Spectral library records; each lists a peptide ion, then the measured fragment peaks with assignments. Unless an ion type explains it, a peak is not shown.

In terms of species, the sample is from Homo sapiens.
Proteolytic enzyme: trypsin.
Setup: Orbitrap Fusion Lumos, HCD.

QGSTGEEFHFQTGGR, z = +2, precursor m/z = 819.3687
168.077	3	b2-H2O
175.119	5	y1
186.087	3	b2
187.071	3	int. GE
255.109	2	b3-H2O
256.093	2	b3-NH3
289.162	8	y3
316.114	2	int. GEE
357.140	4	b4-NH3
390.210	14	y4
401.701	4	y7^2
414.159	2	b5-NH3
475.235	2	y8^2
501.237	4	y5-NH3
518.268	17	y5
539.758	2	y9^2
542.221	3	b6-H2O
543.203	5	b6-NH3
632.789	5	y11^2
665.337	32	y6
671.258	2	b7-H2O
672.247	6	b7-NH3
683.314	6	y12^2
726.829	5	y13^2
755.340	5	y14^2
810.365	50	p-H2O^2
810.859	100	p-NH3^2
949.465	22	y8
956.375	9	b9-NH3
973.394	2	b9
1078.508	15	y9
1103.446	4	b10-NH3
1120.469	3	b10
1207.551	6	y10
1231.504	3	b11-NH3
1264.571	13	y11
1365.618	6	y12
1452.653	4	y13
Est. probability: 99%

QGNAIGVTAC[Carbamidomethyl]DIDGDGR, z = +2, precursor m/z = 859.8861
175.119	5	y1
186.087	7	b2
232.140	25	y2
243.109	4	int. GNA
283.104	23	b3-NH3
300.131	11	b3
353.158	10	b4-H2O
354.141	31	b4-NH3
356.193	4	int. GNAI
371.168	21	b4
404.189	25	y4
456.257	6	a5
466.241	5	b5-H2O
467.224	10	b5-NH3
484.252	5	b5
519.215	6	y5
524.246	10	b6-NH3
623.318	4	b7-NH3
632.300	13	y6
747.329	7	y7
850.887	26	p-H2O^2
907.354	13	y8
978.394	20	y9
1079.442	57	y10
1178.513	14	y11
1217.520	4	y12-H2O
1235.532	100	y12
1348.616	22	y13
1419.655	6	y14
Est. probability: 90%

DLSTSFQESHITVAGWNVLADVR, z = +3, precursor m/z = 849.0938
120.081	19	imm F
159.092	30	imm W
175.119	13	y1
201.123	100	a2
229.118	31	b2
274.187	74	y2
298.139	12	b3-H2O
316.150	10	b3
389.214	13	y3
399.187	11	b4-H2O
460.251	20	y4
573.336	49	y5
672.404	26	y6
786.447	44	y7
972.527	22	y8
1021.526	12	y18^2
1029.548	63	y9
1065.043	21	y19^2
1100.588	50	y10
1115.566	17	y20^2
1159.083	43	y21^2
1300.699	33	y12
1346.629	10	b12
1413.789	10	y13
Est. probability: 99%